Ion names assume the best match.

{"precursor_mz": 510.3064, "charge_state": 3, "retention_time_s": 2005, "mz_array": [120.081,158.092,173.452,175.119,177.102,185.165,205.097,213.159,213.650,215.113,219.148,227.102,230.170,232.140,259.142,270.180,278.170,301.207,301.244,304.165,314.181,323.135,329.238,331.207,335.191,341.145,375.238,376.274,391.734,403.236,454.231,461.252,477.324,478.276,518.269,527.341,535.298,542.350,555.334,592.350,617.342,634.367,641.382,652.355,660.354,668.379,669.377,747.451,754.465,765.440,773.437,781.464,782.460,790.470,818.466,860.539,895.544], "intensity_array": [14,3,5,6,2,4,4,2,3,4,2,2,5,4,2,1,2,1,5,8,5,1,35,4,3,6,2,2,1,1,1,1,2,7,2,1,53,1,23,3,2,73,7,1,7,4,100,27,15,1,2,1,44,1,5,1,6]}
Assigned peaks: 120.081 = imm(F) | 158.092 = y1-NH3 | 175.119 = y1 | 177.102 = int(GF-CO) | 185.165 = int(IV-CO) | 205.097 = int(GF) | 213.159 = int(IV) | 215.113 = y2-NH3 | 227.102 = int(PE) | 230.170 = whole tag | 232.140 = y2 | 270.180 = int(IVG) | 301.244 = a1 | 304.165 = int(VGF) | 314.181 = y3-NH3 | 323.135 = int(PEN-H2O) | 329.238 = b1 | 331.207 = y3 | 341.145 = int(PEN) | 403.236 = int(VGFV) | 454.231 = int(PENI) | 461.252 = y4-NH3 | 478.276 = y4 | 518.269 = y5-NH3 | 527.341 = a3 | 535.298 = y5 | 555.334 = b3 | 617.342 = y6-NH3 | 634.367 = y6 | 641.382 = a4 | 652.355 = b4-NH3 | 669.377 = b4 | 747.451 = y7 | 754.465 = a5 | 765.440 = b5-NH3 | 782.460 = b5 | 860.539 = y8 | 895.544 = b6
Proposed sequence: [TMT6plex]-VPENIIVGFVGR
Estimated probability: 99%
Alternative assignments: -
Modifications: a TMT 6/10/11-plex tag on the N-terminus | Elemental formula: C68[13C]4H118N17[15N]O18 | Calculated monoisotopic mass: 1527.8976 Da | Share of listed intensity explained: 91% | Bonds covered: 10 of 11 | Precursor neutral mass: 1527.897 Da

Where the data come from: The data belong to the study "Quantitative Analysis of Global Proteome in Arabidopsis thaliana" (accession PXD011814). The biological material was derived from Arabidopsis thaliana. Conditions of this sample: material: seedling. Proteolysis: trypsin. Data were collected with HCD fragmentation on Q Exactive.